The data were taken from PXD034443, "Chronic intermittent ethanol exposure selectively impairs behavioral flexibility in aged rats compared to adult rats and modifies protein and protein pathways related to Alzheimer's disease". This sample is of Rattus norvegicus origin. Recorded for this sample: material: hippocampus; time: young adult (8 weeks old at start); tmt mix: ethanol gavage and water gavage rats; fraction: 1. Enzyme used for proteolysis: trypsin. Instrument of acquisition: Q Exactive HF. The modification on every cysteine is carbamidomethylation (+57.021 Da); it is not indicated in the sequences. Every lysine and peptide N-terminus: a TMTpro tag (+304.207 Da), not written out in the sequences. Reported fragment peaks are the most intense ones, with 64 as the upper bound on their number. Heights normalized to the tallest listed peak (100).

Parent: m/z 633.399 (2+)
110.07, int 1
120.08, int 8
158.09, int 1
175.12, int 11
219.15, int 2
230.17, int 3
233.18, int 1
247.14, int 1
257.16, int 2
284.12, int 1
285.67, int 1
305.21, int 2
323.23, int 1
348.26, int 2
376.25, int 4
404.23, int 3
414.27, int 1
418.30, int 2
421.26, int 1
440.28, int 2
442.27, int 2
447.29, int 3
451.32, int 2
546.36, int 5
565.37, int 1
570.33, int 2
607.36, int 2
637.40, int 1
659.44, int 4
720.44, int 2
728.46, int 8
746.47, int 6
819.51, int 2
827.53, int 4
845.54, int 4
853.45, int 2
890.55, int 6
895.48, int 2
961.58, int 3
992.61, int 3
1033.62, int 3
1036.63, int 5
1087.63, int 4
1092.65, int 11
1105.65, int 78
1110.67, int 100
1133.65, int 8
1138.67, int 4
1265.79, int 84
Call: AAVLSVFVR
Confidence in the match: 99%
Chemical formula: C53[13C]7H101N13[15N]2O14 | Calculated monoisotopic mass: 1264.7828 Da | Bond coverage: 8 of 8 | Protein match: Attractin (Atrn, Q99J86) | Species: Rattus norvegicus | Neutral mass: 1264.783 Da
Fragment annotation: 120.08 is Imm-F; 158.09 is y1-NH3; 175.12 is y1; 257.16 is y2-NH3; 305.21 is cleaved tag; 348.26 is a1; 376.25 is b1; 404.23 is y3-NH3; 421.26 is y3; 447.29 is b2; 546.36 is b3; 607.36 is y5; 659.44 is b4; 720.44 is y6; 728.46 is b5-H2O; 746.47 is b5; 819.51 is y7; 827.53 is b6-H2O; 845.54 is b6; 890.55 is y8; 992.61 is b7; 1265.79 is p